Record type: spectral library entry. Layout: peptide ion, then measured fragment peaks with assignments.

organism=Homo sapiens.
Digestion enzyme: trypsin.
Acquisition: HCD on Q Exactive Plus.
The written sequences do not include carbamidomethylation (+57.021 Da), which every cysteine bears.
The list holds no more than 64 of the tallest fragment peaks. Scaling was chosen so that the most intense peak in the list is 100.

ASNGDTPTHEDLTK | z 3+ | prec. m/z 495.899
• 101.071 (14)
• 102.055 (24) <immonium E>
• 110.072 (25) <immonium H>
• 113.071 (20)
• 129.102 (83) <y1-H2O>
• 130.086 (40) <y1-NH3>
• 131.081 (65) <a2>
• 136.076 (83)
• 147.113 (58) <y1>
• 154.097 (15)
• 155.081 (30)
• 159.076 (45) <b2>
• 171.113 (13)
• 172.072 (20)
• 173.128 (10)
• 175.119 (62)
• 180.102 (59)
• 182.092 (16)
• 183.076 (19)
• 189.087 (14)
• 197.128 (14)
• 199.108 (11)
• 201.123 (15)
• 202.082 (12)
• 217.082 (15)
• 233.092 (13)
• 248.160 (26) <y2>
• 251.103 (13)
• 276.167 (41)
• 287.098 (12) <int. NGD>
• 361.245 (17) <y3>
• 371.691 (11) <y6++>
• 389.250 (20)
• 422.214 (12) <y7++>
• 426.159 (11)
• 436.213 (26)
• 446.217 (15)
• 470.741 (44) <y8++>
• 476.270 (12) <y4>
• 487.721 (100)
• 521.264 (35) <y9++>
• 531.291 (12)
• 539.270 (17)
• 549.282 (45)
• 580.236 (14) <int. PTHED>
• 594.313 (12)
• 599.278 (24)
• 605.315 (19) <y5>
• 607.288 (14) <y11++>
• 655.798 (11) <y12-NH3++>
• 659.347 (13)
• 664.308 (49) <y12++>
• 693.321 (11) <int. PTHEDL>
• 714.304 (33)
• 730.384 (72)
• 742.375 (26) <y6>
• 746.368 (14)
• 775.333 (14)
• 793.350 (38)
• 794.370 (15)
• 829.332 (27)
• 843.421 (18) <y7>
• 864.388 (14)
• 940.474 (60) <y8>
Reliability: 99%

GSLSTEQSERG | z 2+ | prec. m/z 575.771
• 101.071 (15) <immonium Q>
• 102.055 (8) <immonium E>
• 110.071 (10)
• 115.087 (5)
• 120.081 (7)
• 125.071 (6)
• 127.087 (5)
• 129.102 (46)
• 130.086 (11)
• 136.076 (7)
• 141.102 (6)
• 145.060 (8) <b2>
• 147.113 (17)
• 159.076 (7)
• 169.097 (12)
• 171.076 (7) <int. ST-H2O>
• 173.128 (11) <int. SL-CO>
• 175.119 (16)
• 183.112 (5) <int. SL-H2O>
• 187.071 (5)
• 189.086 (6) <int. ST>
• 201.123 (15) <int. SL>
• 212.139 (7)
• 214.118 (5)
• 217.082 (7) <int. SE>
• 226.118 (9)
• 227.101 (6)
• 231.115 (7)
• 232.140 (11) <y2>
• 240.134 (41) <b3-H2O>
• 258.144 (17) <b3>
• 272.172 (16)
• 297.155 (7)
• 327.166 (7) <b4-H2O>
• 345.178 (6) <b4>
• 361.182 (5) <y3>
• 394.680 (5) <y7-H2O++>
• 429.192 (7)
• 443.168 (5)
• 444.245 (12)
• 448.215 (26) <y4>
• 469.732 (16)
• 550.224 (11)
• 558.261 (7) <y5-H2O>
• 559.252 (7) <y5-NH3>
• 600.337 (7)
• 617.288 (16)
• 656.325 (8)
• 670.279 (5)
• 687.306 (6) <y6-H2O>
• 705.316 (42) <y6>
• 713.347 (24)
• 747.364 (6)
• 776.315 (7)
• 806.362 (63) <y7>
• 824.378 (6)
• 846.396 (7)
• 856.405 (19)
• 857.375 (20)
• 874.431 (5)
• 875.386 (11) <y8-H2O>
• 893.394 (100) <y8>
• 938.457 (13)
• 1006.480 (7) <y9>
Reliability: 99%